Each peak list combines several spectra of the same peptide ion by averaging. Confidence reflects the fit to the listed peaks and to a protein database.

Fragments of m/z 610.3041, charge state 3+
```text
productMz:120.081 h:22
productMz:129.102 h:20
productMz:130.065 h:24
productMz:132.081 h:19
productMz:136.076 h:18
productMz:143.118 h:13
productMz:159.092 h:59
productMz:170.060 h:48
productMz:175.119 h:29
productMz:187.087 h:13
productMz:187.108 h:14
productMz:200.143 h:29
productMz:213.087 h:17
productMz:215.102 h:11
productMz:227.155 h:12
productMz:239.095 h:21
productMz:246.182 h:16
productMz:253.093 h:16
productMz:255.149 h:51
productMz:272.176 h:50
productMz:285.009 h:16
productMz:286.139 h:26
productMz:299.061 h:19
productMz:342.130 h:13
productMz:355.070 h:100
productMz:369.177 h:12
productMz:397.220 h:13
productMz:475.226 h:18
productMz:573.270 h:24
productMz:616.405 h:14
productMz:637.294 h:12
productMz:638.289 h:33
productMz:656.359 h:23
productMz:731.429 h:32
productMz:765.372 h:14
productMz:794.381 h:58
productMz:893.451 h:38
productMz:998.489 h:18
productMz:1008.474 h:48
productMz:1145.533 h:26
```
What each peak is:
136.076,immonium Y
159.092,immonium W
175.119,y1
187.108,int. DV-CO
215.102,int. DV
253.093,int. HD
272.176,a2
286.139,int. GLD
475.226,y4
573.270,y10²⁺
638.289,y5
765.372,y14²⁺
794.381,y7
893.451,y8
1008.474,y9
1145.533,y10
Top candidate: WLGLDVHDVGVYGQDR
Confidence: very strong
PTMs: none
Chemical formula: C82H121N23O25
Monoisotopic mass: 1827.8904 Da
Cleavages seen: 8 of 15
From protein: Xaa-Pro aminopeptidase (pepP, P15034)
Position in protein: 356-371
Residues whose order the peaks leave open: W1-L2, G3-V6, G10-V11, G13-D15

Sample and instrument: The specimen is from Escherichia coli. Ion dissociation was performed by HCD.